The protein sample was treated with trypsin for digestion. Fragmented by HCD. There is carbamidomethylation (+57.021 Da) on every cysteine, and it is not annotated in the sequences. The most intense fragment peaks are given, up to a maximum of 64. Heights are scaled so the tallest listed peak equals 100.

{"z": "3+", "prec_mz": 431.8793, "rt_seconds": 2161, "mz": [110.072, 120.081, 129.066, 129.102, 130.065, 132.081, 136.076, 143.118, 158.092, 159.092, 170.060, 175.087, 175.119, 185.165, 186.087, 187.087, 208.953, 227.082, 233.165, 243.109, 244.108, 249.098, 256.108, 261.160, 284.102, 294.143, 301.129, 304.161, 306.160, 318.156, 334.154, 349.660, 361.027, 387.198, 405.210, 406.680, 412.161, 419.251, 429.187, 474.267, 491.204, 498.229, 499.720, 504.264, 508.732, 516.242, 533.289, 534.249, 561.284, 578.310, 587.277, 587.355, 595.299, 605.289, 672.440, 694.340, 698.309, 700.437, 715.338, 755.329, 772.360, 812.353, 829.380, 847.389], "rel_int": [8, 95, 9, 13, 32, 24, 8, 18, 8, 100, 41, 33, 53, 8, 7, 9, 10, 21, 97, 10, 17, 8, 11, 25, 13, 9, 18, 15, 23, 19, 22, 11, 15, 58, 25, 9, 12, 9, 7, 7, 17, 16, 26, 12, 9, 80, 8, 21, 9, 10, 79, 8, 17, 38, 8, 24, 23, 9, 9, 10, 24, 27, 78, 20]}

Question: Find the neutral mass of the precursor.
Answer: From (m/z − 1.00728) × 3 we get 1292.616 Da.

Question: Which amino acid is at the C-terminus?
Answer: That is arginine (R).

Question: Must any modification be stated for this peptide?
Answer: Modifications to report: none.

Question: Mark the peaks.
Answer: 175.119 = y1 +R | 304.161 = y2 +E | 405.210 = y3 +T | 534.249 = y4 +E | 605.289 = y5 +A | 847.389 = y8 +GGQ | 261.160 = b2 +IF | 504.264 = b4 +WG | 561.284 = b5 +G | 158.092 = y1-NH3 | 387.198 = y3-H2O | 516.242 = y4-H2O | 587.277 = y5-H2O | 294.143 = y5-H2O++ | 715.338 = y6-H2O | 772.360 = y7-H2O | 829.380 = y8-H2O | 508.732 = y9-NH3++ | 233.165 = a2 | 419.251 = a3 | 533.289 = a5 | 186.087 = internal-GQ | 243.109 = internal-GGQ | 244.108 = internal-WG | 301.129 = internal-WGG | 306.160 = internal-FW-CO | 334.154 = internal-FW | 429.187 = internal-WGGQ | 120.081 = F immonium | 159.092 = W immonium

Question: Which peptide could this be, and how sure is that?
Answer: IFWGGQAETER (very strong)